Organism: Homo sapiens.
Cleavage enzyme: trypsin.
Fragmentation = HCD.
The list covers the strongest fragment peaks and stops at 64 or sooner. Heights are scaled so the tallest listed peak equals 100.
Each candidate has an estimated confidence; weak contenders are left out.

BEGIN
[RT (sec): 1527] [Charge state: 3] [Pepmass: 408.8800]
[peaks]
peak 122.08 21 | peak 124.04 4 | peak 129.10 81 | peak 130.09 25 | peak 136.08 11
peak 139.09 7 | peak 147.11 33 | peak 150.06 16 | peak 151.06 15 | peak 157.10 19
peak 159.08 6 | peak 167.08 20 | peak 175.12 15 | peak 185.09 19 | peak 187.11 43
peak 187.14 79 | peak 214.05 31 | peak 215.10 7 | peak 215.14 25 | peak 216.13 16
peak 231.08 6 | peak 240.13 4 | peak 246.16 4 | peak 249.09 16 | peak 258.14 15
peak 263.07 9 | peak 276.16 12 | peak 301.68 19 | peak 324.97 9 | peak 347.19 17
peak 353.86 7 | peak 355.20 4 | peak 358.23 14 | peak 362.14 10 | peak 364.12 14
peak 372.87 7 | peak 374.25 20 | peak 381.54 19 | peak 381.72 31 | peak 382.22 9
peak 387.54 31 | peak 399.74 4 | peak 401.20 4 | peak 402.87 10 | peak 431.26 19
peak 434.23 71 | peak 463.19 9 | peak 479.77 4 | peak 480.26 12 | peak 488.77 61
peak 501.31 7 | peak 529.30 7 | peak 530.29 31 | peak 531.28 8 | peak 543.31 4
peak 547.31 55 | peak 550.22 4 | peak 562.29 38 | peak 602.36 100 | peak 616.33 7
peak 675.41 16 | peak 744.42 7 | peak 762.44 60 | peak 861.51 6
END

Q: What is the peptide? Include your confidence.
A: TM[+15.9949]DVSKLSAEK (highly likely, 90%)

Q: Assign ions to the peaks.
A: 147.11 y1, 276.16 y2, 347.19 y3, 434.23 y4, 547.31 y5, 675.41 y6, 762.44 y7, 381.72 y7^2, 861.51 y8, 431.26 y8^2, 488.77 y9^2, 562.29 y10^2, 249.09 b2, 364.12 b3, 463.19 b4, 550.22 b5, 129.10 y1-18, 130.09 y1-17, 258.14 y2-18, 529.30 y5-18, 479.77 y9-18^2, 480.26 y9-17^2, 530.29 y10-64^2, 185.09 b2-64, 231.08 b2-18, 387.54 precursor-64^3, 402.87 precursor-18^3, 159.08 int(SA), 187.11 int(VS), 215.10 int(DV), 216.13 int(SK), 263.07 int(M[+15.9949]D), 362.14 int(M[+15.9949]DV), 401.20 int(LSAE)

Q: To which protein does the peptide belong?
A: Proteasome subunit alpha type-4 (PSMA4, P25789), residues 200 to 210.

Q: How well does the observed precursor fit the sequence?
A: The m/z calculates to 408.8762, so the error is +9.3 ppm.

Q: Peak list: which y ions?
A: y1, y2, y3, y4, y5, y6, y7, y8, y9 and y10.